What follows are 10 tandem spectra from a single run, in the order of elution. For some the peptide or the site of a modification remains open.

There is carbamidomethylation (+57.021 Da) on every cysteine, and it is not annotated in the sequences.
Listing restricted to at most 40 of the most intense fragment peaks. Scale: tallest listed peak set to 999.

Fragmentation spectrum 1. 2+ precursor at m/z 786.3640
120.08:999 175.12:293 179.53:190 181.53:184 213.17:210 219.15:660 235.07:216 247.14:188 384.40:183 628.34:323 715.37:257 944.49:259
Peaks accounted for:
mz,ion
175.12,y1
628.34,y5
715.37,y6
944.49,y8
247.14,b2
219.15,a2
235.07,SM(ox) internal
120.08,immonium F
Suggested sequence: FVSM(ox)M(ox)TQSPEQVR [probable, 90%]
Formula: C65H106N18O23S2
Theoretical neutral mass: 1570.7120 Da
Bonds covered: 5 of 12

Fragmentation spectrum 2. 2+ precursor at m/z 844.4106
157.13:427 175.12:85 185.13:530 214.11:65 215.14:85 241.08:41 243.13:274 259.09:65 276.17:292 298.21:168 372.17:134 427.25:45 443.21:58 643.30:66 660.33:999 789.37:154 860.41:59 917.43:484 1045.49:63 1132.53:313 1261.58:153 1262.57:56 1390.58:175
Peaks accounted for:
mz,ion
175.12,y1
276.17,y2
660.33,y6
789.37,y7
860.41,y8
917.43,y9
1045.49,y10
1132.53,y11
1261.58,y12
185.13,b2
298.21,b3
427.25,b4
643.30,y6-NH3
157.13,a2
215.14,IE-CO internal
241.08,EE-H2O internal
243.13,IE internal
259.09,EE internal
372.17,IEE internal
Suggested sequence: AIIEESQGAEPGTETR [secure, 99%]
Formula: C69H114N20O29
Theoretical neutral mass: 1686.8061 Da
Bonds covered: 11 of 15

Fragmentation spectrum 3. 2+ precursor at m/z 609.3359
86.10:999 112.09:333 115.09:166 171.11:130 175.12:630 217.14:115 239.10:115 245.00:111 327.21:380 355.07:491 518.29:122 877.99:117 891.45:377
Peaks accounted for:
mz,ion
175.12,y1
518.29,y4
891.45,y7
171.11,b2
327.21,b3
86.10,immonium L/I
112.09,immonium R-NH3
Suggested sequence: LGRPFEEITR [probable, 90%]
Formula: C54H88N16O16
Theoretical neutral mass: 1216.6564 Da
Bonds covered: 4 of 9

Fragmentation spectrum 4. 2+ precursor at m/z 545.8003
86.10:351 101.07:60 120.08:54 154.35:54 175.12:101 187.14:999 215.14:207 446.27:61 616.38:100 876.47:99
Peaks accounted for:
mz,ion
175.12,y1
446.27,y4
616.38,y6
876.47,y8
215.14,b2
187.14,a2
86.10,immonium L/I
Suggested sequence: TLEMAVTGIR [probable, 90%]
Formula: C46H83N13O15S
Theoretical neutral mass: 1089.5852 Da
Bonds covered: 4 of 9

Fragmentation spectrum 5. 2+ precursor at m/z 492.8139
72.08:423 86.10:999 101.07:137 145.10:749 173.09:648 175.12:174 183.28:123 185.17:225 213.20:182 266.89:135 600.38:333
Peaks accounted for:
mz,ion
175.12,y1
600.38,y5
173.09,b2
145.10,a2
72.08,immonium V
86.10,immonium L/I
101.07,immonium Q
Suggested sequence: TALVLQALR [probable, 90%]
Formula: C44H81N13O12
Theoretical neutral mass: 983.6128 Da
Bonds covered: 3 of 8

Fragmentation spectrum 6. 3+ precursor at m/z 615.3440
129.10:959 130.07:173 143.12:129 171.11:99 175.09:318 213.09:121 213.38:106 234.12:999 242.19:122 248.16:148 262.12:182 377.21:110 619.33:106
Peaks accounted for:
mz,ion
248.16,y2
377.21,y3
619.33,y5
262.12,b2
129.10,y1-H2O
234.12,a2
143.12,AV-CO internal
171.11,AV internal
213.09,PD internal
242.19,LK internal
Suggested sequence: NFLLKNPDIAVEIETK [probable, 90%]
Formula: C84H138N20O26
Theoretical neutral mass: 1843.0091 Da
Bonds covered: 4 of 15

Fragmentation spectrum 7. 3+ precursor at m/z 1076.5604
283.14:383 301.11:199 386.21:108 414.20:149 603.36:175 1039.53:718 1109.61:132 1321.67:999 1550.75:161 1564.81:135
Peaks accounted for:
mz,ion
603.36,y5
1039.53,y9
1321.67,y12
301.11,b4
414.20,b5
1109.61,b11
1564.81,b16
283.14,QPG internal
Suggested sequence: AGGDIVLERPTPGMAVLTQPGQPSHDLAFPR [probable, 90%]
Formula: C142H227N41O43S
Theoretical neutral mass: 3226.6557 Da
Bonds covered: 7 of 30

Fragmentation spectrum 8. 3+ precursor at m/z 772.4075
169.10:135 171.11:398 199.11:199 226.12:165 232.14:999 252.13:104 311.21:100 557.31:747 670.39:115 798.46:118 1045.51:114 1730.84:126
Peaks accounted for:
mz,ion
232.14,y2
557.31,y5
670.39,y6
798.46,y7
199.11,b2
252.13,b3-H2O
171.11,a2
169.10,PA internal
226.12,PAG internal
Suggested sequence: TPAGLVLATGDFKMDQLPLDGR [uncertain, 60%]

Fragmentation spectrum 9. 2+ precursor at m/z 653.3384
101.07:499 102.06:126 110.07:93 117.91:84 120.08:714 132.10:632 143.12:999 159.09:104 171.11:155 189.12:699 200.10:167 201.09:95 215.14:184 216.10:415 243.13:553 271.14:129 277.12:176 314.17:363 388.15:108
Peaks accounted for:
mz,ion
132.10,y1
189.12,y2
243.13,b2
314.17,b3
171.11,y2-H2O
215.14,a2
200.10,AQ internal
201.09,EA internal
216.10,SQ internal
271.14,AAQ internal
277.12,FE internal
101.07,immonium Q
102.06,immonium E
120.08,immonium F
Suggested sequence: LEAAQFESQLGI [probable, 90%]
Formula: C58H92N14O20
Theoretical neutral mass: 1304.6612 Da
Bonds covered: 4 of 11

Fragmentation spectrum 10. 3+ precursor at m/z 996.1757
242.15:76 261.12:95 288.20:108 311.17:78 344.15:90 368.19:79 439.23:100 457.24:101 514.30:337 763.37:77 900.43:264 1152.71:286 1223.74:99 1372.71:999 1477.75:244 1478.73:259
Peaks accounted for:
mz,ion
763.37,y7
900.43,y8
1372.71,y12
344.15,b5
457.24,b6
439.23,b6-H2O
242.15,IQ internal
261.12,PY internal
Suggested sequence: AGAGSLAGAFGIQDDLAVPYLVHMGTQAQK [uncertain, 60%]

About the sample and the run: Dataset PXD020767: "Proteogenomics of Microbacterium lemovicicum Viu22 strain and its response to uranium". Organism: Microbacterium sp. LEw-1055. Conditions of this sample: strain: Viu22. Digestion enzyme: trypsin. Acquisition instrument: Q Exactive HF.